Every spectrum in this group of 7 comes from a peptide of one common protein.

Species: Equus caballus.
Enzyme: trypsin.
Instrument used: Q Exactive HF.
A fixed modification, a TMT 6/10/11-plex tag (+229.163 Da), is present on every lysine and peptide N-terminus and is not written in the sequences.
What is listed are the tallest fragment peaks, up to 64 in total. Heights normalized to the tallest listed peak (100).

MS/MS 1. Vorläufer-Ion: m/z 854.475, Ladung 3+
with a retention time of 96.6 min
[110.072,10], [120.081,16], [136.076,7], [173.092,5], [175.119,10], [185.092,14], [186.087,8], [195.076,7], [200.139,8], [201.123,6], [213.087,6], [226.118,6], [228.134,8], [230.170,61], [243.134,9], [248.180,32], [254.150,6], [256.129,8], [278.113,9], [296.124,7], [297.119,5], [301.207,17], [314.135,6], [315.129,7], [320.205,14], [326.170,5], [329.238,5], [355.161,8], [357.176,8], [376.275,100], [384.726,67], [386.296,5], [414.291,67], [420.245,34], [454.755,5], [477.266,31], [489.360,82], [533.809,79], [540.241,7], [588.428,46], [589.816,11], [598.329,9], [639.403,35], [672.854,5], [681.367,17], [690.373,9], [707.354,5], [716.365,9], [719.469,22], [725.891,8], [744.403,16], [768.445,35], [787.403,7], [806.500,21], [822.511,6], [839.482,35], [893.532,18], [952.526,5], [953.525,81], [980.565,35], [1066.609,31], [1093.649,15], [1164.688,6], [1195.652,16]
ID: ALPQEANIETTAISSSMVIK [99%]
Ions assigned: y1 376.275 | y2 489.360 | y3 588.428 | y4 719.469 | y5 806.500 | y6 893.532 | y7 980.565 | y8 1093.649 | y9 1164.688 | b1 301.207 | b2 414.291 | b4 639.403 | b5 768.445 | b6 839.482 | b7 953.525 | b8 1066.609 | b9 1195.652 | a2 386.296 | int. TA 173.092 | int. AN 186.087 | int. NI-CO 200.139 | int. IS 201.123 | int. PQ 226.118 | int. NI 228.134 | int. IE 243.134 | int. EAN-H2O 297.119 | int. EAN 315.129 | int. PQE 355.161 | int. NIE 357.176 | int. PQEAN 540.241 | whole tag 230.170

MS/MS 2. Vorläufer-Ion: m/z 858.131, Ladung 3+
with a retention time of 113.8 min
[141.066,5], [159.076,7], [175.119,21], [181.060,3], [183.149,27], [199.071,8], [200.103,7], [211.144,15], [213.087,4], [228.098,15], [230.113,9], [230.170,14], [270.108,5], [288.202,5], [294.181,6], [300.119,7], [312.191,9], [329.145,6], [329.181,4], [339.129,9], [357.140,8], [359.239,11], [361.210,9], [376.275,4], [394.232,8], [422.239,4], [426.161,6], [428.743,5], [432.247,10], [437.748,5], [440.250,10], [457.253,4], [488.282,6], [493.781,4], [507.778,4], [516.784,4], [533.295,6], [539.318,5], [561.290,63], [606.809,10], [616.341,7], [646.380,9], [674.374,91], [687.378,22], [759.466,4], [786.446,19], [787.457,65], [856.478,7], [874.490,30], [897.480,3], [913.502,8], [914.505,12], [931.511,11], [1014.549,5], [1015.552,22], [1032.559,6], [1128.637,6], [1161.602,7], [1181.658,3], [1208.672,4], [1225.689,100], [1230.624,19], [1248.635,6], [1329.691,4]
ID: MAEILSGTESVPLTQVAQEALR [99%]
Ions assigned: y1 175.119 | y2 288.202 | y3 359.239 | y4 488.282 | y5 616.341 | y6 687.378 | y7 786.446 | y8 914.505 | y9 1015.552 | y10 1128.637 | y11 1225.689 | b1 361.210 | b2 432.247 | b3 561.290 | b4 674.374 | b5 787.457 | b6 874.490 | b7 931.511 | b8 1032.559 | b9 1161.602 | b10 1248.635 | y8-NH3 897.480 | y11-NH3 1208.672 | b6-H2O 856.478 | b7-H2O 913.502 | b8-H2O 1014.549 | b10-H2O 1230.624 | b11-H2O 1329.691 | a3 533.295 | a4 646.380 | a5 759.466 | int. GT-H2O 141.066 | int. GT 159.076 | int. PL-CO 183.149 | int. AQ 200.103 | int. PL 211.144 | int. TQ 230.113 | int. PLT-H2O 294.181 | int. PLT 312.191 | int. AQE 329.145 | int. TQV 329.181 | int. PLTQ 440.250 | int. PLTQV 539.318 | whole tag 230.170

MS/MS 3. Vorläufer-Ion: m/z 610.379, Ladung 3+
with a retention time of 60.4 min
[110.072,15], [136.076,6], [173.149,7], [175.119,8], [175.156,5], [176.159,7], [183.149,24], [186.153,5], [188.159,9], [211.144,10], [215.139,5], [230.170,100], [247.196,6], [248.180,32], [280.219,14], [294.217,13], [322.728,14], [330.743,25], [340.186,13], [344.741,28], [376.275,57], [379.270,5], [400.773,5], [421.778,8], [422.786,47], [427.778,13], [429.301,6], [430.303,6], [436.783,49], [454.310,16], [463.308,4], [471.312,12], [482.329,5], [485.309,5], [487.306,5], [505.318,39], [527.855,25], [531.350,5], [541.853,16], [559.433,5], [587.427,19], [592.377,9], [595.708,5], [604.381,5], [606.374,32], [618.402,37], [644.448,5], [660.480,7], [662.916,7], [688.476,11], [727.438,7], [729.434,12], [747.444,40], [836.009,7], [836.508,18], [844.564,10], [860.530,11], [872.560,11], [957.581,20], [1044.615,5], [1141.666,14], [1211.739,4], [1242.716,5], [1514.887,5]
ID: KTPSPIELEK [99%]
Ions assigned: y1 376.275 | y2 505.318 | y3 618.402 | y4 747.444 | y5 860.530 | y6 957.581 | y7 1044.615 | y8 1141.666 | y9 1242.716 | b1 587.427 | b1^2 294.217 | b2 688.476 | b2^2 344.741 | b4 872.560 | b4^2 436.783 | b5^2 485.309 | b6^2 541.853 | b7 1211.739 | b7^2 606.374 | b8^2 662.916 | b9^2 727.438 | y2-H2O 487.306 | y4-H2O 729.434 | b4-H2O^2 427.778 | a1 559.433 | a2 660.480 | a4 844.564 | precursor-H2O^3 604.381 | int. PI-CO 183.149 | int. PI 211.144 | int. PIE 340.186 | whole tag 230.170

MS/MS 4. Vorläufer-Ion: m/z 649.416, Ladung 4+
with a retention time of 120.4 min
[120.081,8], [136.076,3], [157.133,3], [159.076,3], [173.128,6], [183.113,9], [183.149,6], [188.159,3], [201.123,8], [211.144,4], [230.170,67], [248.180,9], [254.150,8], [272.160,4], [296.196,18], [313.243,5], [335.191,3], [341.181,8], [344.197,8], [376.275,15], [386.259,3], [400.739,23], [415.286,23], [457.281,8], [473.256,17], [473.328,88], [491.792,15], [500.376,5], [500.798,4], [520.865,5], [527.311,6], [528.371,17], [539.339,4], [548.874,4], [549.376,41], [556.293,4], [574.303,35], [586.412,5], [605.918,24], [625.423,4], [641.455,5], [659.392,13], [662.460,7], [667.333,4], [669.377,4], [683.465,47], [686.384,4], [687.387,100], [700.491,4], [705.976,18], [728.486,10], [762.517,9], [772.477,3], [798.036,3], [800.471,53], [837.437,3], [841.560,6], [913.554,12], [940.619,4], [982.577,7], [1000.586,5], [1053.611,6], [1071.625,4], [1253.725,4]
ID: AGDTIILSAISILGKPLPK [99%]
Ions assigned: y1 376.275 | y2 473.328 | y3 586.412 | y4 683.465 | y5^2 520.865 | y6^2 549.376 | y7^2 605.918 | y8^2 662.460 | y9^2 705.976 | y10^2 762.517 | y11^2 798.036 | y12^2 841.560 | b3 473.256 | b4 574.303 | b5 687.387 | b6 800.471 | b7 913.554 | b8 1000.586 | b9 1071.625 | b4-H2O 556.293 | b5-H2O 669.377 | b8-H2O 982.577 | b9-H2O 1053.611 | b11-H2O 1253.725 | a5 659.392 | a6 772.477 | int. SA 159.076 | int. LS-CO 173.128 | int. LS-H2O 183.113 | int. PL-CO 183.149 | int. LS 201.123 | int. PL 211.144 | int. LSA-H2O 254.150 | int. LSA 272.160 | int. GK 415.286 | int. LGK 528.371 | int. LGKP 625.423 | int. ILGK 641.455 | whole tag 230.170

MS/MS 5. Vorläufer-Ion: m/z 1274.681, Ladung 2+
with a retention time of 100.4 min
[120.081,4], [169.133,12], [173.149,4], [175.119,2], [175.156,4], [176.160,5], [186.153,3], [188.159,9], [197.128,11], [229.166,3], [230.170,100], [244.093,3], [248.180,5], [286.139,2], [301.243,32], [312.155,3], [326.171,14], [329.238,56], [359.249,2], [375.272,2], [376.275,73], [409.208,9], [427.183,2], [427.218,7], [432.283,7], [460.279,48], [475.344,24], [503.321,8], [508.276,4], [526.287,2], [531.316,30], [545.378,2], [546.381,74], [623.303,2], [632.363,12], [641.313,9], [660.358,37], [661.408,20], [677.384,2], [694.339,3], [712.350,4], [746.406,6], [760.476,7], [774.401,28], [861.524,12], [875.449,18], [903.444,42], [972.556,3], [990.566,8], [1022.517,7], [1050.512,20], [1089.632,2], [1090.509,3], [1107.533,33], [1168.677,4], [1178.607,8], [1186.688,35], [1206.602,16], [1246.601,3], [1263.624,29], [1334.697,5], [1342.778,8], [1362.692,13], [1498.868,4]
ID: VMAENEFGVGVPVETVDAVK [99%]
Ions assigned: y1 376.275 | y2 475.344 | y3 546.381 | y4 661.408 | y5 760.476 | y6 861.524 | y7 990.566 | y8 1089.632 | y9 1186.688 | y11 1342.778 | y13 1498.868 | b1 329.238 | b2 460.279 | b3 531.316 | b4 660.358 | b5 774.401 | b6 903.444 | b7 1050.512 | b8 1107.533 | b9 1206.602 | b10 1263.624 | b11 1362.692 | y1-NH3 359.249 | y7-H2O 972.556 | y9-H2O 1168.677 | b8-NH3 1090.509 | b10-NH3 1246.601 | a1 301.243 | a2 432.283 | a3 503.321 | a4 632.363 | a5 746.406 | a6 875.449 | a7 1022.517 | a9 1178.607 | a11 1334.697 | int. VP-CO 169.133 | int. VP 197.128 | int. EN 244.093 | int. VDA 286.139 | int. PVE 326.171 | int. PVET 427.218 | int. PVETV 526.287 | int. PVETVD 641.313 | immonium F 120.081 | whole tag 230.170

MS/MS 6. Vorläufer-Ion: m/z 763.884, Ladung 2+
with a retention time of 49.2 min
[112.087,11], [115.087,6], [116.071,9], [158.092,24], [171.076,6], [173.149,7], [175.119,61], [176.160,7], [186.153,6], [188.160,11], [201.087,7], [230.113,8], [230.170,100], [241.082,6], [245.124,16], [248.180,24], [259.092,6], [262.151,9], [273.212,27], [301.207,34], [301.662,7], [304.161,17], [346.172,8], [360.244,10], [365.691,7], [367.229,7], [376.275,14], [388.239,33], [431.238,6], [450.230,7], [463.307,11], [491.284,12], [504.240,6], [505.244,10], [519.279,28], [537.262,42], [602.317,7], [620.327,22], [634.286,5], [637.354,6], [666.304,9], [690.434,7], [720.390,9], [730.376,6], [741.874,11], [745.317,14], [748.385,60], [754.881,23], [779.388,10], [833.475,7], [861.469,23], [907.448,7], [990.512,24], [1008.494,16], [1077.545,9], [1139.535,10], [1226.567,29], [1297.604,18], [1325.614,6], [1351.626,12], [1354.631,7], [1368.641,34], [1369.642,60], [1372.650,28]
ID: ASMTQLESSTSR [99%]
Ions assigned: y1 175.119 | y2 262.151 | y4 450.230 | y5 537.262 | y6 666.304 | y7 779.388 | y8 907.448 | y9 1008.494 | y10 1139.535 | y11 1226.567 | b1 301.207 | b2 388.239 | b3 519.279 | b4 620.327 | b5 748.385 | b6 861.469 | b7 990.512 | b8 1077.545 | y1-NH3 158.092 | y2-NH3 245.124 | y3-NH3 346.172 | b4-H2O 602.317 | b5-H2O 730.376 | a1 273.212 | a2 360.244 | a3 491.284 | a5 720.390 | a6 833.475 | precursor-H2O^2 754.881 | int. TQ 230.113 | immonium R-NH3 112.087 | whole tag 230.170

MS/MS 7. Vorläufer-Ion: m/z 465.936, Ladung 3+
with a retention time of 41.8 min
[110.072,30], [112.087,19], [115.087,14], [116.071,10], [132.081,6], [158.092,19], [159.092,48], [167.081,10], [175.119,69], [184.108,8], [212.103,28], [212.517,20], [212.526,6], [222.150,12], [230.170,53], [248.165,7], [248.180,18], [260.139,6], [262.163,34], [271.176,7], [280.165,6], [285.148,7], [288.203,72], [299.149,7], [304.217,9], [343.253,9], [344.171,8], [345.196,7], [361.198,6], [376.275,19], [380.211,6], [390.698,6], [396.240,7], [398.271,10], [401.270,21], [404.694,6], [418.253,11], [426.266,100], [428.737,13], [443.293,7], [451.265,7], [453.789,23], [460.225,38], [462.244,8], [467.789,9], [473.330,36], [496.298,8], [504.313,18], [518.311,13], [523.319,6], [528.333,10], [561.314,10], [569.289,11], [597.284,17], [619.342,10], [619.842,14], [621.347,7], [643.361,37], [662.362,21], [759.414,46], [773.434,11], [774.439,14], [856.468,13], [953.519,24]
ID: GRPPPTVTWR [99%]
Ions assigned: y1 175.119 | y2 361.198 | y3 462.244 | y4 561.314 | y5 662.362 | y6 759.414 | y6^2 380.211 | y7 856.468 | y7^2 428.737 | y8 953.519 | b2 443.293 | b2^2 222.150 | b6^2 418.253 | b7^2 467.789 | b8^2 518.311 | y1-NH3 158.092 | y2-NH3 344.171 | b2-NH3 426.266 | b3-NH3 523.319 | b3-NH3^2 262.163 | immonium R-NH3 112.087 | immonium W 159.092 | whole tag 230.170

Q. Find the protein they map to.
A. Titin (TTN, A0A5F5PKC5).